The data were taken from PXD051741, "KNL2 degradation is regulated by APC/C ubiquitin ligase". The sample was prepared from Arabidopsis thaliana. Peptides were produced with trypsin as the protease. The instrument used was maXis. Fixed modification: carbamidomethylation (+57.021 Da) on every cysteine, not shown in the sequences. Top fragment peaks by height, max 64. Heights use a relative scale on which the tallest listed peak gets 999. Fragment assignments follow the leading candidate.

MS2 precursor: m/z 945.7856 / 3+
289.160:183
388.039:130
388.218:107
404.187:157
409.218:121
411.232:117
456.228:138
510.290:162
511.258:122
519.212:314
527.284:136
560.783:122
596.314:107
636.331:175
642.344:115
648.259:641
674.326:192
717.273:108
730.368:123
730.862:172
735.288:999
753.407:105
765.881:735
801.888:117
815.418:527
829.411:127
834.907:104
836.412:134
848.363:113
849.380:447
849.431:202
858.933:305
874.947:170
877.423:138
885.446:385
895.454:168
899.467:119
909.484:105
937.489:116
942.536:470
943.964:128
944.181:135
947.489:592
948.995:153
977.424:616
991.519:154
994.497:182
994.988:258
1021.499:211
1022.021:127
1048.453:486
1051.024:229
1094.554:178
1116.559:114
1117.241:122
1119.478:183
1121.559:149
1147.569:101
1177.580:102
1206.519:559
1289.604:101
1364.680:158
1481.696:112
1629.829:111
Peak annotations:
m/z 289.160: y2 +NR
m/z 404.187: y3 +D
m/z 519.212: y4 +D
m/z 648.259: y5 +E
m/z 735.288: y6 +S
m/z 848.363: y7 +L
m/z 977.424: y8 +E
m/z 1048.453: y9 +A
m/z 1119.478: y10 +A
m/z 1206.519: y11 +S
m/z 560.783: b10²⁺
m/z 730.368: b13²⁺ +PEL
m/z 765.881: b14²⁺ +A
m/z 1629.829: b15 +V
m/z 815.418: b15²⁺
m/z 858.933: b16²⁺ +S
m/z 994.497: b19²⁺ +AAE
m/z 1051.024: b20²⁺ +L
m/z 1094.554: b21²⁺ +S
m/z 717.273: y6-H2O
m/z 885.446: b17-H2O²⁺
m/z 510.290: internal-PELAV
Call: GPALELTHWDPELAVSAAELSEDDNR
P(correct): 99%
Modified residues: none
Theoretical neutral mass: 2834.3359 Da
Precursor mass error: -0.3 ppm
Share of listed intensity explained: 52%
Cleavages seen: 13 of 25
Order not fixed by the main ion series: G1-D10, P11-L13, N25-R26